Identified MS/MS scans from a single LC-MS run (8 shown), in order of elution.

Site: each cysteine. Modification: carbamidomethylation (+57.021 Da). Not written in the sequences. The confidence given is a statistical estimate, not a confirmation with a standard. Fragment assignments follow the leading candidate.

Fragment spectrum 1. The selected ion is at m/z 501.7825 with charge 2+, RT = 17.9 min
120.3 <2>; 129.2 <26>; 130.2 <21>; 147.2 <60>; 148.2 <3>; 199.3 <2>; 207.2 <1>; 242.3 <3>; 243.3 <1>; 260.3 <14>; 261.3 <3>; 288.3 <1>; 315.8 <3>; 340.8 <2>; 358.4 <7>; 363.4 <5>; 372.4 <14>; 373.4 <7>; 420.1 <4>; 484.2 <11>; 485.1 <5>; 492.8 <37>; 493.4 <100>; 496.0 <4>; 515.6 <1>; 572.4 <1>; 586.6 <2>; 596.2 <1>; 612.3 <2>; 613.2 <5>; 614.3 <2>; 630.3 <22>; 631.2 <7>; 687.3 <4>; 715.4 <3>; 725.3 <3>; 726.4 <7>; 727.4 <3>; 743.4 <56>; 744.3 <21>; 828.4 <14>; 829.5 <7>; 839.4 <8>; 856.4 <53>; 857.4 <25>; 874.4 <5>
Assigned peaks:
m/z 147.2: y1
m/z 260.3: y2
m/z 874.4: y7
m/z 630.3: b5
m/z 743.4: b6
m/z 856.4: b7
m/z 129.2: y1-H2O
m/z 484.2: b4-NH3
m/z 612.3: b5-H2O
m/z 725.3: b6-H2O
m/z 726.4: b6-NH3
m/z 839.4: b7-NH3
m/z 715.4: a6
m/z 828.4: a7
m/z 372.4: b3 or b6++
m/z 492.8: p-H2O++
m/z 485.1: b4-NH3 iso1
m/z 727.4: b6-NH3 iso1
m/z 744.3: b6 iso1
m/z 857.4: b7 iso1
Putative peptide: QSREELIK 99%
Precursor error: -0.1 ppm
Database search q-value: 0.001

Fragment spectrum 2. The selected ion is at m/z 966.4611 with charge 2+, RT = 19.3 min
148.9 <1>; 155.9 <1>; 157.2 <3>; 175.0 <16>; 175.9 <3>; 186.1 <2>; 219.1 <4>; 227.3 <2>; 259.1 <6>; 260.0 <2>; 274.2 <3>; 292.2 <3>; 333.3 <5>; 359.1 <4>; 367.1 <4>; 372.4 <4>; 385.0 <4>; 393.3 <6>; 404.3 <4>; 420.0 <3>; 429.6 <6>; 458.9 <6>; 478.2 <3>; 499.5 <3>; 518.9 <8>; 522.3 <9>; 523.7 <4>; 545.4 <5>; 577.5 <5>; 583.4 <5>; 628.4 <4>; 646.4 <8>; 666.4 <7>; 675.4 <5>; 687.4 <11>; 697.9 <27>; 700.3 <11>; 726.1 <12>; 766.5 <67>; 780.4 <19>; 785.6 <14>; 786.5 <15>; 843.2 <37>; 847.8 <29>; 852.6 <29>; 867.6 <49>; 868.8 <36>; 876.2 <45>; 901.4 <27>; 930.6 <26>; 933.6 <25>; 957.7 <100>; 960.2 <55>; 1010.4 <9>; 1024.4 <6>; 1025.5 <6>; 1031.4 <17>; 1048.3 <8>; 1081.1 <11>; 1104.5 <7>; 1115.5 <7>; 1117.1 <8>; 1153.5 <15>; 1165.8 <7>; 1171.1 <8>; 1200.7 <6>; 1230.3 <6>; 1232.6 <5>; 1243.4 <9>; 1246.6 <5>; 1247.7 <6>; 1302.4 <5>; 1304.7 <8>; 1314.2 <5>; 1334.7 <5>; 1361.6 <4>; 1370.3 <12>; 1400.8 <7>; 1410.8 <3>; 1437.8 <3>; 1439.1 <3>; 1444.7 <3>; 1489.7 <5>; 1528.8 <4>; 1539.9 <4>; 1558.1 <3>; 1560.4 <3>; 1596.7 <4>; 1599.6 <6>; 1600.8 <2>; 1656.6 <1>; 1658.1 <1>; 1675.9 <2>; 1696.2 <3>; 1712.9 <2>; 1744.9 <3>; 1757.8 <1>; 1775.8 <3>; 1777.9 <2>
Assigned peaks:
m/z 175.0: y1
m/z 333.3: y3
m/z 404.3: y4
m/z 646.4: y8
m/z 930.6: y12
m/z 1031.4: y13
m/z 1247.7: y15
m/z 1304.7: y16
m/z 766.5: y18++
m/z 901.4: b9
m/z 1115.5: b11
m/z 1528.8: b18
m/z 1599.6: b19
m/z 1656.6: b20
m/z 1757.8: b21
m/z 157.2: y1-H2O
m/z 259.1: y2-NH3
m/z 957.7: p-H2O++
Putative peptide: AAEEARGSETLGGGGGGAAGTR 99%
Precursor error: -0.9 ppm
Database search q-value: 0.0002

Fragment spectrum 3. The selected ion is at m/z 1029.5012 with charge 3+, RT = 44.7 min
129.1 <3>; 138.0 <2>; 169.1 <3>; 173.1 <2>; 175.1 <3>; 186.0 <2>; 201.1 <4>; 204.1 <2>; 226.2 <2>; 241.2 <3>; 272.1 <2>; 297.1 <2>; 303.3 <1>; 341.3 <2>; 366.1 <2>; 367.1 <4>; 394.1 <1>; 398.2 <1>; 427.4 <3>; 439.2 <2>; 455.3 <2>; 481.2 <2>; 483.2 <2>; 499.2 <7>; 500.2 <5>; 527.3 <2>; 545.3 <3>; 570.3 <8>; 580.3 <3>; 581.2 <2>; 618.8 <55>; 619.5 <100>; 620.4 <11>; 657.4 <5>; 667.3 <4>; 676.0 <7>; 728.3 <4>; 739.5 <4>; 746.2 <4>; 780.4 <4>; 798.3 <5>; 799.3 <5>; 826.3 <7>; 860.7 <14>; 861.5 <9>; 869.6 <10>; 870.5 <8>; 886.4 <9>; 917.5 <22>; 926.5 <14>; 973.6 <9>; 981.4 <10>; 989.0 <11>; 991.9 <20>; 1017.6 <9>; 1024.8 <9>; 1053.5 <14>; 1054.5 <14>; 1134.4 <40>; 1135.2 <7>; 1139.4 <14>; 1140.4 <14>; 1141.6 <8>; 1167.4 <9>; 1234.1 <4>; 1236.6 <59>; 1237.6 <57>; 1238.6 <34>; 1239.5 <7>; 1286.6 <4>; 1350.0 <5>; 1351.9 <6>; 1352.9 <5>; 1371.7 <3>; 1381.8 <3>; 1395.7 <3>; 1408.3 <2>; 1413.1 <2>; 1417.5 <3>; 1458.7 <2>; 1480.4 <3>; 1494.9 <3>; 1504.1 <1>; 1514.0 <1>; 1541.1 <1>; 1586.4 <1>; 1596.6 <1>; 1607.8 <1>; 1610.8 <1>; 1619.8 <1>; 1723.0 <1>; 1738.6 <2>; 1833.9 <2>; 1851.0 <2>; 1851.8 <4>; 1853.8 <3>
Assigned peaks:
m/z 175.1: y1
m/z 499.2: y5
m/z 570.3: y6
m/z 657.4: y7
m/z 728.3: y8
m/z 1139.4: y13
m/z 1236.6: y14
m/z 618.8: y14++
m/z 1607.8: y18
m/z 1017.6: y22++
m/z 1408.3: y31++
m/z 201.1: b2
m/z 1053.5: b12
m/z 869.6: b19++
m/z 1851.0: b20
m/z 455.3: b6-H2O
m/z 173.1: a2
m/z 860.7: b19-H2O++ or y19-NH3++
m/z 1237.6: y14 iso1
Putative peptide: EAAGSGAGRQPAPAEENGSLPPGDAAASAPLGGR 90%
Precursor error: +0.1 ppm
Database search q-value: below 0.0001

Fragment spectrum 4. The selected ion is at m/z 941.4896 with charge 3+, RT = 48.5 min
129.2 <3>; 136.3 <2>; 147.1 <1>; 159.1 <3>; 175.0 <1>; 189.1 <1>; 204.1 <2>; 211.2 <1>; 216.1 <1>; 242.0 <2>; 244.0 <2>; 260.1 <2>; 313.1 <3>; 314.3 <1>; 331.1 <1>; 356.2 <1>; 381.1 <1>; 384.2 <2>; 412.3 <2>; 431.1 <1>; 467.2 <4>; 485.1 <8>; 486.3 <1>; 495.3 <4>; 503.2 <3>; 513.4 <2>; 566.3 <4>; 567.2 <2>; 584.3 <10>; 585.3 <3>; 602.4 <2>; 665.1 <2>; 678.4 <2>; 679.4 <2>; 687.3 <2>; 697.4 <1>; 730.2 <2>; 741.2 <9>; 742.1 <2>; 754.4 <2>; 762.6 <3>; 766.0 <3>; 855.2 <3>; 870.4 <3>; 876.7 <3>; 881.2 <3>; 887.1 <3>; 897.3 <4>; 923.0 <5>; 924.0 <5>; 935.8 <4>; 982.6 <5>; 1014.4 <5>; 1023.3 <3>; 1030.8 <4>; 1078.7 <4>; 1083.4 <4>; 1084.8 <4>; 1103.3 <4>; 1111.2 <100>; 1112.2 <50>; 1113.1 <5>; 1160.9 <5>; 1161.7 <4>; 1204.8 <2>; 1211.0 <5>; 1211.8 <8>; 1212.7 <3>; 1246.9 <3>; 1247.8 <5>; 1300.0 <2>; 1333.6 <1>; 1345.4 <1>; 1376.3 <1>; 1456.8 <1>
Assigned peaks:
m/z 766.0: y15++
m/z 1111.2: y23++
m/z 741.2: y23+++
m/z 1160.9: y24++
m/z 159.1: b2
m/z 503.2: b6
m/z 485.1: b6-H2O
m/z 584.3: b7-H2O
m/z 935.8: p-H2O+++
m/z 486.3: b6-H2O iso1
m/z 585.3: b7-H2O iso1
Putative peptide: SATAATVPPAAPAGEGGPPAPPPNLTSNRR 90%
Precursor error: -0.0 ppm
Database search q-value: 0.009

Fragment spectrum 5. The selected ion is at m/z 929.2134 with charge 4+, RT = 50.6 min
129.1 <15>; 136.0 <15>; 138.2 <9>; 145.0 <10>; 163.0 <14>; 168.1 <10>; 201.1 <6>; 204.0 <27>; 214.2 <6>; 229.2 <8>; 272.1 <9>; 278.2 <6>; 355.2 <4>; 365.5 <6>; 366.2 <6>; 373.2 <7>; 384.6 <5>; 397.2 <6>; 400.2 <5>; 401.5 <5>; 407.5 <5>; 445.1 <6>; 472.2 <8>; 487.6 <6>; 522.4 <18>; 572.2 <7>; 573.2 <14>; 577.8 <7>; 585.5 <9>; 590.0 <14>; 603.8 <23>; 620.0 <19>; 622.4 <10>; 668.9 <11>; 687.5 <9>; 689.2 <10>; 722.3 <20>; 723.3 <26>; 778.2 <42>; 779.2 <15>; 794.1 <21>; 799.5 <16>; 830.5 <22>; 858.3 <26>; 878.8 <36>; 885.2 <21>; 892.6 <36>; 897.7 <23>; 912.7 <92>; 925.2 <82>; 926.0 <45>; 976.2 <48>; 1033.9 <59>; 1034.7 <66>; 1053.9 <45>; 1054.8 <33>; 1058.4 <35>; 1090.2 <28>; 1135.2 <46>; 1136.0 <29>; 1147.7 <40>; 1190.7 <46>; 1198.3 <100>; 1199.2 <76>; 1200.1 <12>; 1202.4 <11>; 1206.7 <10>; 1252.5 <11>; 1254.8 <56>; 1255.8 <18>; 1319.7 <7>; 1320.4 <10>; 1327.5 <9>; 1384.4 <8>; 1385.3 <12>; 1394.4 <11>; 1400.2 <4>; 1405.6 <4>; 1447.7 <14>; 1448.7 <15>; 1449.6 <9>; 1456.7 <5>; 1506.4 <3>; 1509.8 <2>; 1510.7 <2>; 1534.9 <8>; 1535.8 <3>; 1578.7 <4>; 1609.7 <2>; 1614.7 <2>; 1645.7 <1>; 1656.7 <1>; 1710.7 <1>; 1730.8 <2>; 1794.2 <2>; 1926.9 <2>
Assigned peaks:
m/z 373.2: y3
m/z 794.1: y14++
m/z 976.2: y17++
m/z 1090.2: y19++
m/z 1147.7: y20++
m/z 1198.3: y21++
m/z 799.5: y21+++
m/z 1254.8: y22++
m/z 1578.7: y28++
m/z 229.2: b2
m/z 472.2: b4
m/z 830.5: b8
m/z 522.4: b10++
m/z 1206.7: b11
m/z 603.8: b11++
m/z 1319.7: b12
m/z 129.1: y1-H2O
m/z 355.2: y3-H2O
m/z 1384.4: y24-H2O++
m/z 201.1: a2
m/z 136.0: imm(Y)
Putative peptide: VEKDSTGLVNYLTDDLNSYTSPHEKKPHTAPEK 90%
Precursor error: +0.7 ppm
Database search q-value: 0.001

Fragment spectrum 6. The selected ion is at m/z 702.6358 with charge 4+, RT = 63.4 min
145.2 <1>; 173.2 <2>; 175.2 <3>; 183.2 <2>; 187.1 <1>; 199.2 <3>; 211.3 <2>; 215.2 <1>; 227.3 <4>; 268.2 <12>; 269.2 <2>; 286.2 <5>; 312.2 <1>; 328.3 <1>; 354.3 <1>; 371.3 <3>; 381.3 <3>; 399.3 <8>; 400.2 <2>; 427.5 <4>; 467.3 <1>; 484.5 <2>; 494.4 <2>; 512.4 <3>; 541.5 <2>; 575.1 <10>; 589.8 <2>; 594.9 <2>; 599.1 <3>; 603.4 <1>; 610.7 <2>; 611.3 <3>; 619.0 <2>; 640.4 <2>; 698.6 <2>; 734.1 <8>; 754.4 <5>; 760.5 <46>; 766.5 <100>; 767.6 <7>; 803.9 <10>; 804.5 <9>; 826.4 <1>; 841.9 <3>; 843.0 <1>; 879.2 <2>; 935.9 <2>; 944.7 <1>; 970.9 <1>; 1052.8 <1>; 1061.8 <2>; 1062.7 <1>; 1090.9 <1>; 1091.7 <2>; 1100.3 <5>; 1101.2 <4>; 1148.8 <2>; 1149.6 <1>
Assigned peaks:
m/z 175.2: y1
m/z 599.1: y9++
m/z 1100.3: y19++
m/z 766.5: y20+++
m/z 803.9: y21+++
m/z 173.2: b2
m/z 286.2: b3
m/z 399.3: b4
m/z 512.4: b5
m/z 268.2: b3-H2O
m/z 381.3: b4-H2O
m/z 494.4: b5-H2O
m/z 371.3: a4
m/z 760.5: y20-H2O+++ or y20-NH3+++
m/z 400.2: b4 iso1
Putative peptide: ATLLLPPTLMAASSEDDIDRRPIRR 99%
Precursor error: +0.6 ppm
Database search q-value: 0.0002

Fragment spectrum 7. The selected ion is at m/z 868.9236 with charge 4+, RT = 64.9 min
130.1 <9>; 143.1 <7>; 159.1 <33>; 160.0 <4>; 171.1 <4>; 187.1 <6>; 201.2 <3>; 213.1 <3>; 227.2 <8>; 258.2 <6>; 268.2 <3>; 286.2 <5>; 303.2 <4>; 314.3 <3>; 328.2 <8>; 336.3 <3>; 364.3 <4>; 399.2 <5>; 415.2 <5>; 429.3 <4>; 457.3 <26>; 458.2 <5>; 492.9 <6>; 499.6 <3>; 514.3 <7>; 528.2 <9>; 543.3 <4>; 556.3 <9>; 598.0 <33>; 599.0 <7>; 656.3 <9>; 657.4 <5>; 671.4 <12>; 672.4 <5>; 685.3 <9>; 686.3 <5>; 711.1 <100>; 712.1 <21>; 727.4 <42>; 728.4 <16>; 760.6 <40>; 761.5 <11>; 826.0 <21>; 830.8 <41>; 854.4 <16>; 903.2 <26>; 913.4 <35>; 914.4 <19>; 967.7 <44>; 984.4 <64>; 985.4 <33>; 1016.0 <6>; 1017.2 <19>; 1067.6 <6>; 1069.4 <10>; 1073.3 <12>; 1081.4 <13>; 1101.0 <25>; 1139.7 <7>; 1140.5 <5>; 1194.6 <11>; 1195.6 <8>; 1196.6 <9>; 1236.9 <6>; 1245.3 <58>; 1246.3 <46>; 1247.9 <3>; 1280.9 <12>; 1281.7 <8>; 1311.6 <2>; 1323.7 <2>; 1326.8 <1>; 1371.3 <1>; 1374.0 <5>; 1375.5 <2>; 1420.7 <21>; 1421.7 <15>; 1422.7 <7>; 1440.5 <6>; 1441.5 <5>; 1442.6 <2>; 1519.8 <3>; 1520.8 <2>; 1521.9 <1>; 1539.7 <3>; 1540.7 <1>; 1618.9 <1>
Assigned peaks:
m/z 303.2: y2
m/z 671.4: y6
m/z 336.3: y6++
m/z 1194.6: y12
m/z 598.0: y12++
m/z 1323.7: y13
m/z 1420.7: y14
m/z 711.1: y14++
m/z 1519.8: y15
m/z 760.6: y15++
m/z 1618.9: y16
m/z 903.2: y18++
m/z 967.7: y19++
m/z 1017.2: y20++
m/z 1245.3: y24++
m/z 830.8: y24+++
m/z 1280.9: y25++
m/z 854.4: y25+++
m/z 399.2: b4
m/z 543.3: b6
m/z 727.4: b8
m/z 364.3: b8++
m/z 913.4: b9
m/z 457.3: b9++
m/z 984.4: b10
m/z 492.9: b10++
m/z 1311.6: b13
m/z 1440.5: b14
m/z 1539.7: b15
m/z 286.2: y2-NH3
m/z 415.2: y3-NH3
m/z 556.3: y5-H2O
m/z 656.3: b7 or b13++
m/z 1081.4: b11 or y21++
m/z 1196.6: y23++ or b12
m/z 159.1: imm(W)
m/z 672.4: y6 iso1
m/z 728.4: b8 iso1
m/z 914.4: b9 iso1
m/z 985.4: b10 iso1
m/z 1195.6: y12 iso1
m/z 1421.7: y14 iso1
m/z 1441.5: b14 iso1
m/z 1520.8: y15 iso1
m/z 1540.7: b15 iso1
Putative peptide: HSSSGSLAWAPDDEVEADVVPEPVAGAQPAAEKR 99%
Precursor error: +3.2 ppm
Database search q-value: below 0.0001

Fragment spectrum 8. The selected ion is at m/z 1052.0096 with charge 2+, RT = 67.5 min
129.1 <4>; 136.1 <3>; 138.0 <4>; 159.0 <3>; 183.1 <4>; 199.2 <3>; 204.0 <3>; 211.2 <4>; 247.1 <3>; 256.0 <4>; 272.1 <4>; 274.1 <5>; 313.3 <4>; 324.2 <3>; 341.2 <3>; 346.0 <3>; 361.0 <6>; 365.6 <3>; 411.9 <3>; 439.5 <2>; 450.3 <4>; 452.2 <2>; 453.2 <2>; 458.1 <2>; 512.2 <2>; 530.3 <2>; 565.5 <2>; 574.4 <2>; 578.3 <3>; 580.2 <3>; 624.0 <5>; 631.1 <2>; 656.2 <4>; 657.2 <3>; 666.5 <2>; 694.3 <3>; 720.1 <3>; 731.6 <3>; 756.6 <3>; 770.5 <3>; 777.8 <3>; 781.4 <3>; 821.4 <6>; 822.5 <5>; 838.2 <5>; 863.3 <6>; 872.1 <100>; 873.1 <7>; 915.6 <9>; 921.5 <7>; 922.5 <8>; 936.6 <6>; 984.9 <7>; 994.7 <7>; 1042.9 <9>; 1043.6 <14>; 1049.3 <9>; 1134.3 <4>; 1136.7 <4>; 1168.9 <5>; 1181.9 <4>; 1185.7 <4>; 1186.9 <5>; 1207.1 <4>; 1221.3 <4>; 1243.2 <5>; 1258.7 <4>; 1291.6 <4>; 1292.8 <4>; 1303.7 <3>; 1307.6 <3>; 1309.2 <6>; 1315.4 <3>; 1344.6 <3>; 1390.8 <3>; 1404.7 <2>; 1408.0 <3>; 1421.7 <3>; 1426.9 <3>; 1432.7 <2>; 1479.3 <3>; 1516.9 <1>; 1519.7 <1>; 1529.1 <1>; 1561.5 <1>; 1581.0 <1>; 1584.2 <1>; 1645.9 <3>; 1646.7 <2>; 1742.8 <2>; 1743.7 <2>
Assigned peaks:
m/z 450.3: y4
m/z 578.3: y5
m/z 821.4: y7
m/z 936.6: y8
m/z 1049.3: y9
m/z 1291.6: y11
m/z 1645.9: y14
m/z 1742.8: y15
m/z 872.1: y15++
m/z 915.6: y16++
m/z 274.1: b3
m/z 361.0: b4
m/z 458.1: b5
m/z 129.1: y1-H2O
m/z 256.0: b3-H2O
m/z 656.2: a7
m/z 1042.9: p-H2O++
m/z 159.0: imm(W)
m/z 1292.8: y11 iso1
m/z 1646.7: y14 iso1
m/z 1743.7: y15 iso1
Putative peptide: DSASPPEQLELDGWKATMK 99%
Precursor error: +2.7 ppm
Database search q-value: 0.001

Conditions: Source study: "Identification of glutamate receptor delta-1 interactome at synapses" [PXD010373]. The sample derives from Mus musculus. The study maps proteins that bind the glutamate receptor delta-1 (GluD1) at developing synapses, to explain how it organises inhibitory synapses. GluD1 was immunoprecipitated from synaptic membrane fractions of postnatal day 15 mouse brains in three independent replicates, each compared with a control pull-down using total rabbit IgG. Sample conditions: strain: Swiss; material: brain synaptic membrane fraction; time: postnatal day 15; extract: immunoprecipitation, on-bead tryptic digest. For digestion, trypsin was used. These are HCD spectra acquired on Orbitrap Fusion Lumos. Fragments were measured at unit resolution, so match them within 0.5 m/z.